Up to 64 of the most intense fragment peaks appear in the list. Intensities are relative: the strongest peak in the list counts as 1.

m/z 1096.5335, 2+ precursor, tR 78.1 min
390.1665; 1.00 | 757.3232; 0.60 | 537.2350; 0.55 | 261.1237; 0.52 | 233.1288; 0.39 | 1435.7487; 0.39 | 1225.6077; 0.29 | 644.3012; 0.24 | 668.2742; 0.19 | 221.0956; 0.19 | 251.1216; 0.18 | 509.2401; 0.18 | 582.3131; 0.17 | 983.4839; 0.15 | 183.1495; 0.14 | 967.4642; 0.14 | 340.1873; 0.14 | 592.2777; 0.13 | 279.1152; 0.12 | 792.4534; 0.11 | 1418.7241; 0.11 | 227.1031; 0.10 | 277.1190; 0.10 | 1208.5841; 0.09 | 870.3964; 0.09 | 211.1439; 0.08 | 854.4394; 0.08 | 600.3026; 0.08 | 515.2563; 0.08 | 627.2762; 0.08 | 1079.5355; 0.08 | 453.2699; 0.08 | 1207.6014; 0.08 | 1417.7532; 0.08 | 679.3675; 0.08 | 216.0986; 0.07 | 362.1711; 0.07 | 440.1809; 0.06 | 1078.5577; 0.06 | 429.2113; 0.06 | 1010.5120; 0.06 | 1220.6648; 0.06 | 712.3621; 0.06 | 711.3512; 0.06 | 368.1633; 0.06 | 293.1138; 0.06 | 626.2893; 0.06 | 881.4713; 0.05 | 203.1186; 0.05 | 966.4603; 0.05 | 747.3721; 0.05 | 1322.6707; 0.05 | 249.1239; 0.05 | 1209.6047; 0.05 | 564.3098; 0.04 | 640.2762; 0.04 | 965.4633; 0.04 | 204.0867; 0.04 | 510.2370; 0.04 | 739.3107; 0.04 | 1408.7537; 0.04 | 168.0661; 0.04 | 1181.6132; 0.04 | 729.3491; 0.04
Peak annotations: 221.0956 -> y2+ +MA, 368.1633 -> y3+ +F, 757.3232 -> y6+ +PYE, 967.4642 -> y8+ +PI, 216.0986 -> b2+ +TN, 515.2563 -> b4+ +GK(gg), 644.3012 -> b5+ +E, 870.3964 -> b7+ +PE, 983.4839 -> b8+ +L, 1225.6077 -> b10+ +LE, 1322.6707 -> b11+ +P, 1435.7487 -> b12+ +I, 739.3107 -> y6-H2O+, 626.2893 -> b5-H2O+, 627.2762 -> b5-NH3+, 965.4633 -> b8-H2O+, 966.4603 -> b8-NH3+, 1078.5577 -> b9-H2O+, 1079.5355 -> b9-NH3+, 1207.6014 -> b10-H2O+, 1208.5841 -> b10-NH3+, 1417.7532 -> b12-H2O+, 1418.7241 -> b12-NH3+, 340.1873 -> internal PEL, 390.1665 -> internal PYE, 429.2113 -> internal GK(gg)E, 440.1809 -> internal YEF, 453.2699 -> internal PELL, 537.2350 -> internal PYEF, 582.3131 -> internal PELLE, 600.3026 -> internal PIPYE, 668.2742 -> internal PYEFM, 679.3675 -> internal PELLEP, 747.3721 -> internal PIPYEF
Putative peptide: TNGK(gg)EPELLEPIPYEFMA (confidence 0.99)
Modifications: a diglycine remnant of ubiquitin on K4
Theoretical neutral mass: 2191.0507 Da
Error: +0.8 ppm
Explained intensity: 65%
Cleavages seen: 10 of 17
Taxon: Homo sapiens
Observed mass: 2191.052 Da

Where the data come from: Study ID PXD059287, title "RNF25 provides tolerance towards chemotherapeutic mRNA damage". The sample was taken from Homo sapiens. Conditions of this sample: strain: HAP1; material: cells; dose: 5 µM; time: 4 hours; extract: diGly (ubiquitin remnant) peptide enrichment. Digestion: trypsin. Instrument: Q Exactive Plus, HCD.